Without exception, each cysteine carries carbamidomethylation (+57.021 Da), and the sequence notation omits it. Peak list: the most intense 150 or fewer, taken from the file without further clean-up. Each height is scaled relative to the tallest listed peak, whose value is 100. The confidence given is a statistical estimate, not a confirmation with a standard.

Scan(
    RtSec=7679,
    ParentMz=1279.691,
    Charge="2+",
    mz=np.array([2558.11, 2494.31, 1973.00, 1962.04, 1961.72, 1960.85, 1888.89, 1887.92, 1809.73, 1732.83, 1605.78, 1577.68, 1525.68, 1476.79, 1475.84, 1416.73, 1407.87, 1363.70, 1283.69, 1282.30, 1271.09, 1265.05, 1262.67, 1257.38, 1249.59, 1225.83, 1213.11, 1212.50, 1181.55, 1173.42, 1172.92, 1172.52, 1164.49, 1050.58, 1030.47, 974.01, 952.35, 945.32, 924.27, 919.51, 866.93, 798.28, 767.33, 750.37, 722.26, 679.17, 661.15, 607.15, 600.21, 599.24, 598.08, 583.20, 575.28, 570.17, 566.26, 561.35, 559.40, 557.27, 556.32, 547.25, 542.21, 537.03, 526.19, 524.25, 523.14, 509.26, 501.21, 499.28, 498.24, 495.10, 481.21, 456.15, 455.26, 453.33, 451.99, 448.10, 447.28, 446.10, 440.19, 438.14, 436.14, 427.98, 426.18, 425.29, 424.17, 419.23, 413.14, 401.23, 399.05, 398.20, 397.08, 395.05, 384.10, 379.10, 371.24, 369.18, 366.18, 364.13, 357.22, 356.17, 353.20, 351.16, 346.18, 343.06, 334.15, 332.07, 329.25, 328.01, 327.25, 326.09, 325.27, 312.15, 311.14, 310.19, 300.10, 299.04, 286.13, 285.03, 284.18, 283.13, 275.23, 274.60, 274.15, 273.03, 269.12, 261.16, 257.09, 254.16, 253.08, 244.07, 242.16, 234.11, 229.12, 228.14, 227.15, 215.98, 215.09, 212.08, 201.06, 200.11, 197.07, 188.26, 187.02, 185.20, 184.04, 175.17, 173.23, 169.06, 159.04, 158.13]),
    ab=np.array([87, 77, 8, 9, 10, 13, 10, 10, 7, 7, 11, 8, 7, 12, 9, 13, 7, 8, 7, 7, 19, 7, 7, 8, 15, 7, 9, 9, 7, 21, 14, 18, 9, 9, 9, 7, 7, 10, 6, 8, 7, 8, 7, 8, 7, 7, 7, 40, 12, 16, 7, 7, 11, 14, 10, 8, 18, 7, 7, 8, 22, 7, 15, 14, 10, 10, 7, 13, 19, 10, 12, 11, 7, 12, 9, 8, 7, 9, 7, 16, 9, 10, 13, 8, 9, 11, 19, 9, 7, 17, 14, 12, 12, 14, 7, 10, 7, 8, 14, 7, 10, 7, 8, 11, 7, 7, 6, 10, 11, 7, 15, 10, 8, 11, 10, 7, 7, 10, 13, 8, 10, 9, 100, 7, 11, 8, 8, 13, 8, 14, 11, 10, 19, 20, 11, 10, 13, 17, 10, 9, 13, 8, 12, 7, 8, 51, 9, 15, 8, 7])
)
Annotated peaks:
175.17  y1 +R
559.40  y5
722.26  y6 +Y
1050.58  y9 +LSQ
1249.59  y11 +AQ
1475.84  y13 +IL
1732.83  y15 +KE
866.93  y15^2
1960.85  y17 +PM
1172.92  y20^2 +LNR
215.09  b2 +VD
158.13  y1-NH3
346.18  y3-NH3
919.51  y8-H2O
197.07  b2-H2O
310.19  b3-H2O
424.17  b4-H2O
1363.70  b12-NH3
187.02  a2
300.10  a3
1961.72  y17 iso1
Best candidate: VDLNRPMKEILAQLSQYPVSTR
Probability correct: 0.90
Mods: none; Elemental formula: C112H188N32O34S; Monoisotopic mass: 2557.3686 Da; Share of listed intensity explained: 14%; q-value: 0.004; Precursor neutral mass: 2557.367 Da; Order not fixed by the main ion series: V1-D2, L3-R5, P6-M7, K8-E9, A12-Q13, L14-Q16, P18-T21

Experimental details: This sample is of Escherichia coli origin. The sample: material: cells. The digesting enzyme was trypsin. Source instrument: Orbitrap Fusion Lumos. MS2 resolution: low (0.5 m/z tolerance).